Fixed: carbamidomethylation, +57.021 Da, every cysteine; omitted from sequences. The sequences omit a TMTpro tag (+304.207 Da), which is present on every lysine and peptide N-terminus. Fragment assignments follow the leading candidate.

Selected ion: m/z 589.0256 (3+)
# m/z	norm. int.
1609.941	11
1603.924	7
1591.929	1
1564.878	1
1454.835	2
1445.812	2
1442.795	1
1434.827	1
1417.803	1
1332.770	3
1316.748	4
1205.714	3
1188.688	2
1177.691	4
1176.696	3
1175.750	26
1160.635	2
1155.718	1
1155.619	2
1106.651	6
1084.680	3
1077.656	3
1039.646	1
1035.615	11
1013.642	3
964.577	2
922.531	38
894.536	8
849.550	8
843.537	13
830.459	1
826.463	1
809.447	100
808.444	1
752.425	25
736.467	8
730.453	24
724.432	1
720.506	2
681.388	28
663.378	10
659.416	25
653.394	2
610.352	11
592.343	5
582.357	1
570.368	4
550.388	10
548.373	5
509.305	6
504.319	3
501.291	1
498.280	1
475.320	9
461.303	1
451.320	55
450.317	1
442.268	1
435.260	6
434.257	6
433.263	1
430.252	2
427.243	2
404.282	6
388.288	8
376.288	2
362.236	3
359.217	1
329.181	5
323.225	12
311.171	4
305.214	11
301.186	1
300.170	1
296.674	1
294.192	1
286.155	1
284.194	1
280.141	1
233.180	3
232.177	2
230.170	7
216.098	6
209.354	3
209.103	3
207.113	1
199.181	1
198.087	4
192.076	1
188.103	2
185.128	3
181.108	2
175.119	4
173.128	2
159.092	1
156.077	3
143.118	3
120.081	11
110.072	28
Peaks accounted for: y1 at 451.32, y3 at 659.42, y4 at 730.45, y5 at 843.54, y7 at 1013.64, y8 at 1084.68, y9 at 1155.72, b1 at 362.24, b2 at 509.31, b3 at 610.35, b4 at 681.39, b5 at 752.43, b6 at 809.45, b7 at 922.53, b8 at 1035.62, b9 at 1106.65, b10 at 1177.69, y2-H2O at 570.37, b3-H2O at 592.34, b4-H2O at 663.38, a3 at 582.36, a4 at 653.39, a5 at 724.43, a7 at 894.54, internal AH-CO at 181.11, internal LA at 185.13, internal AH at 209.10, internal AAH at 280.14, internal GIL at 284.19, immonium H at 110.07, immonium F at 120.08, cleaved tag at 305.21
Ranking: {"GFTAAGILAAHK": "99%"}
Formula: C69[13C]14H135N17[15N]4O20 | Precursor mass error: +0.4 ppm | Bonds covered: 11 of 11 | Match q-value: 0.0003 | Protein match: Pyrroline-5-carboxylate reductase (PYCR1, A0A9F3QTB6) | Residues: 18-29 | Organism: Python bivittatus | Measured neutral mass: 1764.055 Da | Order taken from the database: none

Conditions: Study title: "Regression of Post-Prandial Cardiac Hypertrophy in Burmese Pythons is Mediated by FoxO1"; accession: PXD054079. Derived from Python bivittatus. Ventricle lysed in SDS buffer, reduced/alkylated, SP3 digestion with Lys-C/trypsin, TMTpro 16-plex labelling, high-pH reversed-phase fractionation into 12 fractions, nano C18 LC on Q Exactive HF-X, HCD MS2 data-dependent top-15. Conditions of this sample: material: heart ventricle tissue; mixed: pooled feeding timepoints (TMT multiplex). Proteins were cut into peptides with trypsin. For these measurements the instrument was Q Exactive HF-X. Note that fragments of known charge are reported as if singly charged.